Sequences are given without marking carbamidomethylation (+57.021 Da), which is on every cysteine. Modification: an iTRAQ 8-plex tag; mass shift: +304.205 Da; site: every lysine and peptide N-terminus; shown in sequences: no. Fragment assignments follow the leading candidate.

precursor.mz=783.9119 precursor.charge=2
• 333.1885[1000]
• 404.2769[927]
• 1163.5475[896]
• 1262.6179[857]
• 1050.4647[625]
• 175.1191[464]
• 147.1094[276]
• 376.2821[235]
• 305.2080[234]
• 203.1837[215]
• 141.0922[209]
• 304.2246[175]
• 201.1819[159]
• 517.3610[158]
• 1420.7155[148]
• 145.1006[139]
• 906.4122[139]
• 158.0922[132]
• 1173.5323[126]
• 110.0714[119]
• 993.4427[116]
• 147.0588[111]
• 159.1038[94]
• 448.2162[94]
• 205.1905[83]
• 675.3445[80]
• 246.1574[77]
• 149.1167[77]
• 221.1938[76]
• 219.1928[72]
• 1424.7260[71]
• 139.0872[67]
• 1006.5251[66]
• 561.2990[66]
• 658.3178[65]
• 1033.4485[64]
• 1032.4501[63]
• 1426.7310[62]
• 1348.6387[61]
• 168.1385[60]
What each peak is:
175.1191  y1
246.1574  y2
906.4122  y8
993.4427  y9
1050.4647  y10
1163.5475  y11
404.2769  b1
517.3610  b2
158.0922  y1-NH3
1032.4501  y10-H2O
376.2821  a1
1033.4485  y10-H2O+i
First choice: VIGSGCNLDTAR
Match probability: 99%
Share of listed intensity explained: 44%
Bond coverage: 6 of 11
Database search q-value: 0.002
Protein: L-lactate dehydrogenase (A0A8C2NRZ1)
Location: 160-171
Species: Capra hircus
Precursor neutral mass: 1565.809 Da

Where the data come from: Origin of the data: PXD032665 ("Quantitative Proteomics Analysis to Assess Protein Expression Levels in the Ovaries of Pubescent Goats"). Organism: Capra hircus. Proteins were subjected to digestion with trypsin. Acquisition was done on Q Exactive HF.